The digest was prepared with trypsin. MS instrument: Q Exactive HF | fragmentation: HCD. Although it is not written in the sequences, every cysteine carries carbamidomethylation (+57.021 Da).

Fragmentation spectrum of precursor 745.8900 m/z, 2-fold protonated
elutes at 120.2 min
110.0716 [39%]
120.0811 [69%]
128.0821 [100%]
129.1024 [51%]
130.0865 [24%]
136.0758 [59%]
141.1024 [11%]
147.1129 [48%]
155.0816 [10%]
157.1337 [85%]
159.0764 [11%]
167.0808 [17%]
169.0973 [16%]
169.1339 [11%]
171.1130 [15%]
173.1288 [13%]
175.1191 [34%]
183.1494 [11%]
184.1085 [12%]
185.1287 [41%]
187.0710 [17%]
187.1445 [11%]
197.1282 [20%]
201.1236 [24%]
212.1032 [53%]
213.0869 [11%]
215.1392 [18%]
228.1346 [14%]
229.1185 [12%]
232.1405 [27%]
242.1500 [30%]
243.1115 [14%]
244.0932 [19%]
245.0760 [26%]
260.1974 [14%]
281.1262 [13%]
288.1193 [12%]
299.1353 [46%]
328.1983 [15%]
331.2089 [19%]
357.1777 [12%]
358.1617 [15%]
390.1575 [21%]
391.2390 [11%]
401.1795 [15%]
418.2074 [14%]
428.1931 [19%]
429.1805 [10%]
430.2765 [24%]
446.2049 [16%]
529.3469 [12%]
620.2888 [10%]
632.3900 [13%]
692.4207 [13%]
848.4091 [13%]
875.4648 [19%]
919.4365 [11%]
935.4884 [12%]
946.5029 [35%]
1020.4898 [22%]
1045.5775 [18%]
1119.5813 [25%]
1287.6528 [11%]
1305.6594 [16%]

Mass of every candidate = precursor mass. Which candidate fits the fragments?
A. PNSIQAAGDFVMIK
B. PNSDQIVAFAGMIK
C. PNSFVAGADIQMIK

Choice C, PNSFVAGADIQMIK. Matched ions (b and y): 5 for A, 5 for B and 9 for C.

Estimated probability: 0.99
Peak assignments:
F immonium	120.0811
y(1)-H2O	129.1024
y(1)-NH3	130.0865
y(1)	147.1129
a(2)	184.1085
b(2)	212.1032
int VAG	228.1346
int GAD	244.0932
y(2)	260.1974
b(3)-H2O	281.1262
b(3)	299.1353
int DIQ	357.1777
y(3)	391.2390
a(4)	418.2074
b(4)-H2O	428.1931
b(4)-NH3	429.1805
b(4)	446.2049
y(8)	875.4648
y(9)	946.5029
y(10)	1045.5775